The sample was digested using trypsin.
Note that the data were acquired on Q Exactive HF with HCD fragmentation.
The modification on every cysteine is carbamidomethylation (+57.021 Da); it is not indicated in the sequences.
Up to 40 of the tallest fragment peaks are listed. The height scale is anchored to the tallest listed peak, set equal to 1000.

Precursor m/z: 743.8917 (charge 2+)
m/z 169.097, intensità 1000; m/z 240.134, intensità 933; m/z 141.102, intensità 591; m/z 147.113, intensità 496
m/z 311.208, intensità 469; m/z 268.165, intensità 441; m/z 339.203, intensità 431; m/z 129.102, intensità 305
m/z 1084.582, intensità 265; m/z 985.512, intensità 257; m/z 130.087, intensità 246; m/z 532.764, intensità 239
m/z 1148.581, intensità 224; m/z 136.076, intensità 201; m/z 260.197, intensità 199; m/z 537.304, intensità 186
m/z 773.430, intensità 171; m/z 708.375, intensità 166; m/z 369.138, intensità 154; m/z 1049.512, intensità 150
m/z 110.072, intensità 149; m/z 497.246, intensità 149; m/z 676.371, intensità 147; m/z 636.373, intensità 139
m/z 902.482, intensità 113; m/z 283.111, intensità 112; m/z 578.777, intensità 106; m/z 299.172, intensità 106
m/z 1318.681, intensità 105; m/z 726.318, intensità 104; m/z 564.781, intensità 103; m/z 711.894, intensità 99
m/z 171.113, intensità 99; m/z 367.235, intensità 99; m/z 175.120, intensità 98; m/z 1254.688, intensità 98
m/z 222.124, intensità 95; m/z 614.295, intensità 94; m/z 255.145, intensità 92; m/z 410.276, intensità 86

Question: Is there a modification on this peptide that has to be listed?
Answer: Yes, it has oxidation on M6.

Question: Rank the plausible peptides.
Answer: APAVVM[Oxidation]EHVNYIK
Reliability: very high, 99%

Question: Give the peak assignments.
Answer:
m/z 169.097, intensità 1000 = b2; m/z 240.134, intensità 933 = b3; m/z 141.102, intensità 591 = a2; m/z 147.113, intensità 496 = y1
m/z 311.208, intensità 469 = a4; m/z 268.165, intensità 441 = int. PAV; m/z 339.203, intensità 431 = b4; m/z 129.102, intensità 305 = y1-H2O
m/z 1084.582, intensità 265 = y9-CH4SO; m/z 985.512, intensità 257 = y8-CH4SO; m/z 130.087, intensità 246 = y1-NH3; m/z 532.764, intensità 239 = b10(2+)
m/z 1148.581, intensità 224 = y9; m/z 136.076, intensità 201 = Y immonium; m/z 260.197, intensità 199 = y2; m/z 537.304, intensità 186 = y4
m/z 773.430, intensità 171 = y6; m/z 708.375, intensità 166 = y12(2+); m/z 369.138, intensità 154 = ?; m/z 1049.512, intensità 150 = y8
m/z 110.072, intensità 149 = H immonium; m/z 497.246, intensità 149 = ?; m/z 676.371, intensità 147 = y12-CH4SO(2+); m/z 636.373, intensità 139 = y5
m/z 902.482, intensità 113 = y7; m/z 283.111, intensità 112 = ?; m/z 578.777, intensità 106 = ?; m/z 299.172, intensità 106 = ?
m/z 1318.681, intensità 105 = y11; m/z 726.318, intensità 104 = ?; m/z 564.781, intensità 103 = ?; m/z 711.894, intensità 99 = precursor-CH4SO(2+)
m/z 171.113, intensità 99 = int. AV; m/z 367.235, intensità 99 = int. PAVV; m/z 175.120, intensità 98 = ?; m/z 1254.688, intensità 98 = y11-CH4SO
m/z 222.124, intensità 95 = b3-H2O; m/z 614.295, intensità 94 = b11(2+); m/z 255.145, intensità 92 = ?; m/z 410.276, intensità 86 = ?

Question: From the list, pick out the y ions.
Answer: y1, y2, y4, y5, y6, y7, y8, y9, y11 and y12.

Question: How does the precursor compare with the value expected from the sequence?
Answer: The error is +2.6 ppm relative to the theoretical m/z of 743.8898.

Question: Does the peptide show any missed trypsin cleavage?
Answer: No.